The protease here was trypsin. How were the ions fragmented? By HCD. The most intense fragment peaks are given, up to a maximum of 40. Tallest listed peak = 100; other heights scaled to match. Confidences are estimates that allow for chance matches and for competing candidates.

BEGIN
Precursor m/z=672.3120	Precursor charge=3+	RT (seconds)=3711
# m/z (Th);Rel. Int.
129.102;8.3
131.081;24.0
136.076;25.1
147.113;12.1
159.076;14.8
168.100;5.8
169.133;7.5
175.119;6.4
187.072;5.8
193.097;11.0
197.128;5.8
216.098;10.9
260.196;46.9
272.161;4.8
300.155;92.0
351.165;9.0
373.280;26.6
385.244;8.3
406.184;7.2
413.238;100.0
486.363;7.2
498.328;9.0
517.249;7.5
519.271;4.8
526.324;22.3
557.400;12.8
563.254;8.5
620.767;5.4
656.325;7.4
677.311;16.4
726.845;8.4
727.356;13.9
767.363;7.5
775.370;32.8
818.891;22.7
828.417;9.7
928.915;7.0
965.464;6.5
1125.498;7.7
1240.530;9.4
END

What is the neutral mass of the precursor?
Applying (m/z − 1.00728) × 3 yields 2013.914 Da.

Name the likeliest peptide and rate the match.
SAGYSPVLDC[+57.0215]HTAHIAC[+57.0215]R [0.99]

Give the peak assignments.
131.081 -> a2; 136.076 -> imm(Y); 159.076 -> b2; 175.119 -> y1; 216.098 -> b3; 406.184 -> y3; 519.271 -> y4; 563.254 -> b6; 620.767 -> y10++; 656.325 -> y5; 677.311 -> y11++; 726.845 -> y12++; 727.356 -> y6; 775.370 -> y13++; 818.891 -> y14++; 828.417 -> y7; 928.915 -> y16++; 965.464 -> y8; 1125.498 -> y9; 1240.530 -> y10

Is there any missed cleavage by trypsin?
Count: 0.

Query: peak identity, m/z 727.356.
It is y6 at m/z 727.356: the last 6 residues (AHIACR), charge 1+.

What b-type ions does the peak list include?
b2, b3 and b6.

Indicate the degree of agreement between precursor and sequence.
Theory gives m/z 672.3122; the error is then -0.4 ppm.